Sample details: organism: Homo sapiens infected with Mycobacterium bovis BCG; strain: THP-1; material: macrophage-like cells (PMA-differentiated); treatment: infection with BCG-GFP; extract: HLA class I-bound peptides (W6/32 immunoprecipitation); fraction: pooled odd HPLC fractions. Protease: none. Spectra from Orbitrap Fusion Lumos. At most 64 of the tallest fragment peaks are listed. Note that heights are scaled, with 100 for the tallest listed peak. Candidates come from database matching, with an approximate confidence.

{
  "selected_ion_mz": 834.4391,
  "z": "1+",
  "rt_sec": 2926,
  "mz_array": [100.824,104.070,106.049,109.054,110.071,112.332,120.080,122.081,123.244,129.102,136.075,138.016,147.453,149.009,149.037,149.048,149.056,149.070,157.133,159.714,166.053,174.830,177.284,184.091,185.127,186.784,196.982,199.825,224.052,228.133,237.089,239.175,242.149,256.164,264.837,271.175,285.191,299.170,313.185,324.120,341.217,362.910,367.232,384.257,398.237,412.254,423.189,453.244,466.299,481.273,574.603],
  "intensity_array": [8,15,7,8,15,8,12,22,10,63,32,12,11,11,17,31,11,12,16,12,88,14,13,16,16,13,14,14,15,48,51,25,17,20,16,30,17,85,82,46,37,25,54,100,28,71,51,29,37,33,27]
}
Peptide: LAAGVVSAM(+15.99) (98%)
Mods: oxidation on M9
Theoretical neutral mass: 833.4317 Da
Precursor error: +0.2 ppm
Bond coverage: 7 of 8
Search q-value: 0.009
Fragment matches: 157.133 a(2) | 166.053 y(1) | 185.127 b(2) | 228.133 int(AGV) | 237.089 y(2) | 256.164 b(3) | 285.191 a(4) | 299.170 int(AAGV) | 313.185 b(4) | 324.120 y(3) | 384.257 a(5) | 412.254 b(5) | 423.189 y(4)